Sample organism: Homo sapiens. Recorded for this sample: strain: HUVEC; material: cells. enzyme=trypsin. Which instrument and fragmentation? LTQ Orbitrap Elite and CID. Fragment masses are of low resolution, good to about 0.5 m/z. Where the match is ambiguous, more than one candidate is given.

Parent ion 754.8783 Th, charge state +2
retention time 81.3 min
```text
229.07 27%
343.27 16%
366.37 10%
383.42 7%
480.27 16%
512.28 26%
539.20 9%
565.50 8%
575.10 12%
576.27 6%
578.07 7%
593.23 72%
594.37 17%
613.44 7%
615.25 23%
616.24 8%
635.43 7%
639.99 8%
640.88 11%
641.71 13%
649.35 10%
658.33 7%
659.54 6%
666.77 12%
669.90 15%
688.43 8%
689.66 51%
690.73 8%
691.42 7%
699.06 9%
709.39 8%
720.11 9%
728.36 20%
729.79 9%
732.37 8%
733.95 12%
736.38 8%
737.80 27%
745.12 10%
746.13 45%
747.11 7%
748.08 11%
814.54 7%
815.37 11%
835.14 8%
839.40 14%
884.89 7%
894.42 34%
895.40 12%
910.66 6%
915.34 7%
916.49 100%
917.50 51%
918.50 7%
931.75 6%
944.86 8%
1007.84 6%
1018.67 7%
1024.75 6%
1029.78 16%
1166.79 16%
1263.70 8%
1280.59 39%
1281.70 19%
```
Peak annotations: 229.07 is y2+ +PL, 343.27 is y3+ +N, 615.25 is y6+ +SGQ, 916.49 is y9+ +PGF, 1029.78 is y10+ +L, 366.37 is b3+ +DHI, 480.27 is b4+ +N, 593.23 is b5+ +L, 894.42 is b8+ +PGF, 1166.79 is b11+ +SGQ, 1280.59 is b12+ +N, 640.88 is b12++, 689.66 is b13++ +P, 1263.70 is b12-NH3+, 746.13 is precursor-H2O++, 594.37 is b5+ isotope, 616.24 is y6+ isotope, 895.40 is b8+ isotope, 917.50 is y9+ isotope, 1281.70 is b12+ isotope
Candidate: DHINLPGFSGQNPL
Assignment confidence: 99%
Theoretical neutral mass: 1507.7419 Da
Precursor mass error: +0.1 ppm
Cleavages seen: 7 of 13
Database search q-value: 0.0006
Organism: Homo sapiens
Observed mass: 1507.742 Da
Specificity: one end was not made by the enzyme